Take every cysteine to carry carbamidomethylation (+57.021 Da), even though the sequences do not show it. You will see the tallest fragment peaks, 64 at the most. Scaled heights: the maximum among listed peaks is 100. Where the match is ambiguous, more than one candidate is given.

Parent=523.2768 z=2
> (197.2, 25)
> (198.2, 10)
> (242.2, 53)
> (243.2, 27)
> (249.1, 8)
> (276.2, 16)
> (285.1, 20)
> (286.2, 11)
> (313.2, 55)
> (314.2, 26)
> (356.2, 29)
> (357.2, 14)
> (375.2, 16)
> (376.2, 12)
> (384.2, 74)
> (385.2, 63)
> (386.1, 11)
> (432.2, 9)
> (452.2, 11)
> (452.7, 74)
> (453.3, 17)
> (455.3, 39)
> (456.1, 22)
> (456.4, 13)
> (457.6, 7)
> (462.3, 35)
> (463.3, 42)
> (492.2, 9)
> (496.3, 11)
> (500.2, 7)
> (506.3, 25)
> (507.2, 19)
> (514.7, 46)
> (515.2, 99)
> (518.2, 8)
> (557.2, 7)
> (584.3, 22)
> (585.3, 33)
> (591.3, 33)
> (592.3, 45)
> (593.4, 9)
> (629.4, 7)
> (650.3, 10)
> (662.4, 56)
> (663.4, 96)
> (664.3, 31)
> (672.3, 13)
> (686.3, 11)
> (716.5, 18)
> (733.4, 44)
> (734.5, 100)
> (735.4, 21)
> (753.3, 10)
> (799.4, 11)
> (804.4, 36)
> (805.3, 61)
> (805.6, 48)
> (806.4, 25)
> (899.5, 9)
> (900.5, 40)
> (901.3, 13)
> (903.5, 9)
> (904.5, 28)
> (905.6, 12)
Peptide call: AAVAAAESVEK
ID confidence: 99%
Other contenders: nothing close
Modified residues: none
Elemental formula: C44H76N12O17
Calculated mass: 1044.5451 Da
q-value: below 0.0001
Species: Prymnesium parvum
Observed mass: 1044.539 Da
Order not shown by the fragments: none
Assigned peaks:
ion	m/z
y2 +EK	276.2
y3 +V	375.2
y4 +S	462.3
y5 +E	591.3
y6 +A	662.4
y7 +A	733.4
y8 +A	804.4
y9 +V	903.5
b3 +AAV	242.2
b4 +A	313.2
b5 +A	384.2
b6 +A	455.3
b7 +E	584.3
b10 +SVE	899.5
a4	285.1
a5	356.2

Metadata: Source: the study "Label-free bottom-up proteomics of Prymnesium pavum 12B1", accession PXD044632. Species of origin: Prymnesium parvum. Recorded for this sample: strain: 12B1; material: lyophilized cell pellet; extract: tryptic peptides (urea/SDS lysate). Protein digestion was performed with trypsin. Peptides were fragmented with CID and the spectra were recorded on Orbitrap Fusion. Fragments were measured at unit resolution, so match them within 0.5 m/z.